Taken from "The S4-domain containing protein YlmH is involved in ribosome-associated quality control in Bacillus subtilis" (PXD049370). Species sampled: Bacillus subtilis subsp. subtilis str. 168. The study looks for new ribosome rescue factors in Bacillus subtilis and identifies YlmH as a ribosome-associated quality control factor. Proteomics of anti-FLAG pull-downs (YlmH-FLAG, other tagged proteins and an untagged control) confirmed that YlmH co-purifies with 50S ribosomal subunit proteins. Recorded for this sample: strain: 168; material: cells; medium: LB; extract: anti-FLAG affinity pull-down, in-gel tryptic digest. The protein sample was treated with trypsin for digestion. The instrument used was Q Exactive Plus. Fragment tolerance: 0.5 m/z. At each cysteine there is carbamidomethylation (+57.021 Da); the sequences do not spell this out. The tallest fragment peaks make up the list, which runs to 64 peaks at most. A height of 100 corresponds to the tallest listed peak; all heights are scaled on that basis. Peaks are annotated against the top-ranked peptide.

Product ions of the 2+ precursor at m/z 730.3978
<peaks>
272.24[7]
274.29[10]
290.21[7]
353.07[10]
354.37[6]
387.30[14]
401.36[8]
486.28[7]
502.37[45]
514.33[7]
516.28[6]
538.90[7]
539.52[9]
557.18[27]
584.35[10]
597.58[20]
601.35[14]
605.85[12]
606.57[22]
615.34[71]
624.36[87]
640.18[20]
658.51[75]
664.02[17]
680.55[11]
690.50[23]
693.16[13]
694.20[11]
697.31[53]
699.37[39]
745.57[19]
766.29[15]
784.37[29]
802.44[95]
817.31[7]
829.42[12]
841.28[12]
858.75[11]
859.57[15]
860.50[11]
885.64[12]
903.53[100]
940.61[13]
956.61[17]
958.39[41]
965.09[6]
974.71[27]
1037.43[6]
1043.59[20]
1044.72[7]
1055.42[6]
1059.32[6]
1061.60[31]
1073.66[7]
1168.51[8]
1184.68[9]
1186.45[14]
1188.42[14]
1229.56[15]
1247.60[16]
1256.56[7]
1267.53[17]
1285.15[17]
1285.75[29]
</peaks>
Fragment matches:
y2: 274.29
y3: 387.30
y4: 502.37
y5: 601.35
y7: 745.57
y8: 802.44
y9: 903.53
y10: 974.71
y11: 1061.60
y12: 1247.60
y12++: 624.36
b4: 486.28
b5: 557.18
b9: 859.57
b10: 958.39
b11: 1073.66
b12: 1186.45
b13: 1285.75
y5-NH3: 584.35
y10-H2O: 956.61
y11-H2O: 1043.59
b5-H2O: 539.52
b7-H2O: 697.31
b10-H2O: 940.61
b11-H2O: 1055.42
b12-H2O: 1168.51
y6 or b6: 658.51
b8-H2O or y8-H2O: 784.37
y11-H2O M+1: 1044.72
Peptide candidates: {"VIWSATGSGVDLVR": "99%"}
Formula: C65H106N18O20
Share of listed intensity explained: 63%
Bond coverage: 11 of 13
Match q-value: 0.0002
Organism: Bacillus subtilis
Order not shown by the fragments: V1-I2, S8-G9